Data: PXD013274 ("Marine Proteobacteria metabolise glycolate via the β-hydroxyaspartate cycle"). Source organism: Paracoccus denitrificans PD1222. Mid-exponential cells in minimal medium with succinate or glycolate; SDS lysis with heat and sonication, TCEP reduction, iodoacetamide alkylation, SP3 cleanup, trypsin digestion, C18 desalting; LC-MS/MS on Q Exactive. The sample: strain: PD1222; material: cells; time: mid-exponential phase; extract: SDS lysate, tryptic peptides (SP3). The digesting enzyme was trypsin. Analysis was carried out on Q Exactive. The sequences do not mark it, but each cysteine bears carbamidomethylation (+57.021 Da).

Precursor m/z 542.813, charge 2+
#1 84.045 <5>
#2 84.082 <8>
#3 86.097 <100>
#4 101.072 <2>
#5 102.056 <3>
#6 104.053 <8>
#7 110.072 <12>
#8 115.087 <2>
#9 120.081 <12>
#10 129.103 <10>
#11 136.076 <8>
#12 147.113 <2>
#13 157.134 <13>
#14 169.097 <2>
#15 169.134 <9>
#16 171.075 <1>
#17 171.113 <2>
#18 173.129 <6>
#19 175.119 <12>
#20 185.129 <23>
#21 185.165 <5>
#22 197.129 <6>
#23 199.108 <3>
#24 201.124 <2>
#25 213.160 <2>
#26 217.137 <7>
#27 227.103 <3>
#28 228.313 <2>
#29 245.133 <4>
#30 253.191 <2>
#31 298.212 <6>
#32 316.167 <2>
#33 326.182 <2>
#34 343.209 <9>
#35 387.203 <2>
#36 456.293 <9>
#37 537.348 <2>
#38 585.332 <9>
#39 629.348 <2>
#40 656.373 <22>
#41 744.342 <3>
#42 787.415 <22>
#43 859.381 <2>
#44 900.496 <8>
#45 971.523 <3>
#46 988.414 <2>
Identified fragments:
y1+: 175.119
y3+: 343.209
y4+: 456.293
y5+: 585.332
y6+: 656.373
y7+: 787.415
y8+: 900.496
y9+: 971.523
b2+: 185.129
b3+: 298.212
y3-NH3+: 326.182
a2+: 157.134
int(PA): 169.097
int(IM-CO): 217.137
int(IM): 245.133
int(AIM): 316.167
int(AIMA): 387.203
imm E-H2O: 84.045
imm L/I: 86.097
imm E: 102.056
imm M: 104.053
Best hit: LAIMAELPAR - 99%
Mods: none
Molecular formula: C48H85N13O13S
Share of listed intensity explained: 72%
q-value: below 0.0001
Protein: DUF1289 domain-containing protein (Pden_0509, A1AZC7)
Location: 42-51
Taxon: Paracoccus denitrificans
Neutral mass: 1083.611 Da
Stretches of unproven order: P8-A9